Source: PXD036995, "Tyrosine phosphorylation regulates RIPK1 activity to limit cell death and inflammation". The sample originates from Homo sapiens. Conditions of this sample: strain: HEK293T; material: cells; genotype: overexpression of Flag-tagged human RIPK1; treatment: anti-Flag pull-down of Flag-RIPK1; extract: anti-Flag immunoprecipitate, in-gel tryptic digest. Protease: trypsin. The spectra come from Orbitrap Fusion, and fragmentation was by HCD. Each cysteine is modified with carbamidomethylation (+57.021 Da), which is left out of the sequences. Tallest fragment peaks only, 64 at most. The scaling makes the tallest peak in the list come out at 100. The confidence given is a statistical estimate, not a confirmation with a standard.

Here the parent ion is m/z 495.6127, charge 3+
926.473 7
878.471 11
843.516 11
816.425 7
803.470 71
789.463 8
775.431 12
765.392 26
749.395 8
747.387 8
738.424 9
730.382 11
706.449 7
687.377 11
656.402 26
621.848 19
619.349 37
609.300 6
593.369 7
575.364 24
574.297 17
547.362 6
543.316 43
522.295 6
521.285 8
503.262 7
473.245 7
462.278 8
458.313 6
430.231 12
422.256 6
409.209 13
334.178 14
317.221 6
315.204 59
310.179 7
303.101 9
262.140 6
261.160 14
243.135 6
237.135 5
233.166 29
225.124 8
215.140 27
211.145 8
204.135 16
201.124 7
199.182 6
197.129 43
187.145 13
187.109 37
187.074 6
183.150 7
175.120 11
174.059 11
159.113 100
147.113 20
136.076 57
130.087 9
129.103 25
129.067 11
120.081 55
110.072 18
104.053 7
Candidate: EIGENVHIYLIGK (fairly confident, 95%)
PTMs: none; Calculated mass: 1483.8035 Da; Precursor error: +8.6 ppm; Share of listed intensity explained: 34%; Backbone bonds with an ion: 7 of 12; From protein: Kelch repeat and BTB domain-containing protein 4 (KBTBD4, Q9NVX7); Residues: 249-261; Taxon: Homo sapiens; Stretches of unproven order: E1-I2, G3-V6, Y9-L10
Fragment ions:
m/z 147.113: y1
m/z 204.135: y2
m/z 317.221: y3
m/z 159.113: y3++
m/z 593.369: y5
m/z 706.449: y6
m/z 843.516: y7
m/z 422.256: y7++
m/z 621.848: y11++
m/z 243.135: b2
m/z 129.103: y1-H2O
m/z 130.087: y1-NH3
m/z 187.109: y2-NH3
m/z 225.124: b2-H2O
m/z 215.140: a2
m/z 110.072: Imm-H
m/z 136.076: Imm-Y